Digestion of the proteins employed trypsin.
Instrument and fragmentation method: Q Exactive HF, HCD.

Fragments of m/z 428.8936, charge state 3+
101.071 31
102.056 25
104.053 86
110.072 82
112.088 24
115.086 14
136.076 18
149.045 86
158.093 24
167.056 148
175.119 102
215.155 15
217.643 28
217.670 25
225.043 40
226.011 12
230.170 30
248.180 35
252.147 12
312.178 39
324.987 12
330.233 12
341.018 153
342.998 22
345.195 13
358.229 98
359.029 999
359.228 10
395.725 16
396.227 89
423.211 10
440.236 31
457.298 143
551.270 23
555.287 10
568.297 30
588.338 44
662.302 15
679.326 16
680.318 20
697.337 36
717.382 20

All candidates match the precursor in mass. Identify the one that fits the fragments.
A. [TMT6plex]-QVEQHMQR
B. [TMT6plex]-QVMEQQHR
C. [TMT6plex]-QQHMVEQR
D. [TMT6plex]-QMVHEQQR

Option: B; peptide: [TMT6plex]-QVMEQQHR.

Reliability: 0.99
Peak labels: b(2) = 457.298; y(1) = 175.119; b(1) = 358.229; Imm-M = 104.053; Imm-H = 110.072; b(3) = 588.338; y(2) = 312.178; y(5) = 697.337; Imm-Q = 101.071; y(3) = 440.236; tag ion = 230.170; y(4) = 568.297; Imm-E = 102.056; y(1)-NH3 = 158.093; Imm-R-NH3 = 112.088; y(4)-NH3 = 551.270; b(4) = 717.382; y(5)-NH3 = 680.318; y(5)-H2O = 679.326; a(1) = 330.233